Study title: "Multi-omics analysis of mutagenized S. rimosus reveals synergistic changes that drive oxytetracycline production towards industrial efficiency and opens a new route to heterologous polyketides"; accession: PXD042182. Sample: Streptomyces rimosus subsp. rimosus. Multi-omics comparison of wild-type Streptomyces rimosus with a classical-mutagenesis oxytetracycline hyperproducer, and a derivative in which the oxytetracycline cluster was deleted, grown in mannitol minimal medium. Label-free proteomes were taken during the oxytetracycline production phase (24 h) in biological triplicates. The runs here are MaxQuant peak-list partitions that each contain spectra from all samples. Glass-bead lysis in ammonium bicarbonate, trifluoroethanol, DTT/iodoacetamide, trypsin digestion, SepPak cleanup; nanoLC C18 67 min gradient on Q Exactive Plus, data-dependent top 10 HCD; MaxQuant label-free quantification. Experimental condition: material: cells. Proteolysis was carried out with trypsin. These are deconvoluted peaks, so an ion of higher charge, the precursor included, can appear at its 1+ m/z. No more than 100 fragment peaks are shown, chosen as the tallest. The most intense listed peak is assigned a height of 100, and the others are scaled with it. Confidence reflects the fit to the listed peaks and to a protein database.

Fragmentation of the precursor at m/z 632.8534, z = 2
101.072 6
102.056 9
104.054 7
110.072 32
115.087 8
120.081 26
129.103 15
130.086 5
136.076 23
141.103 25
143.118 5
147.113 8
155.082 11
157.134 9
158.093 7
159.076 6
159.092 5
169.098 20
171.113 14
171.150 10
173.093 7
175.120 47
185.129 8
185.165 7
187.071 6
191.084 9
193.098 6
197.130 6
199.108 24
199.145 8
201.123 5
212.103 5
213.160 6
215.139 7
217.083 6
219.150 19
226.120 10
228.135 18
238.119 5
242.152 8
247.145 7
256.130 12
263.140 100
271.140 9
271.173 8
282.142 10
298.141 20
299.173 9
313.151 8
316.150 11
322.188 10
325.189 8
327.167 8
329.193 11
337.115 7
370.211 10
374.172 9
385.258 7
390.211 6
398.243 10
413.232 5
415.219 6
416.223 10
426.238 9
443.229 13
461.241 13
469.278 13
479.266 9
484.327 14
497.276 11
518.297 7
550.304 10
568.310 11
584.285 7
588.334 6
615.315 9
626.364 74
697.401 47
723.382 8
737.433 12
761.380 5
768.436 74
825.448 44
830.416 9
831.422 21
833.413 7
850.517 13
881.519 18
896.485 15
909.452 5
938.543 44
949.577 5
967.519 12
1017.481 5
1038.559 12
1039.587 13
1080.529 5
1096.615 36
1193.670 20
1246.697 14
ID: APGTGLAAPLSPGR - 99%
Mods: none | Share of listed intensity explained: 40% | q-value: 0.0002 | Source protein: Integral membrane protein (SRIMR7_13905, A0ABY3YYX0) | Residues: 41-54 | Neutral mass: 1263.692 Da | Order taken from the database: P9-L10, P12-G13
Peak annotations:
175.12,y1 +R
329.19,y3 +PG
416.22,y4 +S
626.36,y6 +PL
697.40,y7 +A
768.44,y8 +A
881.52,y9 +L
938.54,y10 +G
1039.59,y11 +T
1096.62,y12 +G
1193.67,y13 +P
169.10,b2 +AP
226.12,b3 +G
327.17,b4 +T
497.28,b6 +GL
568.31,b7 +A
158.09,y1-NH3
588.33,y13-H2O(2+)
479.27,b6-H2O
550.30,b7-H2O
141.10,a2
299.17,a4
469.28,a6
238.12,int PGT-H2O
242.15,int GLA
256.13,int PGT
313.15,int PGTG
426.24,int PGTGL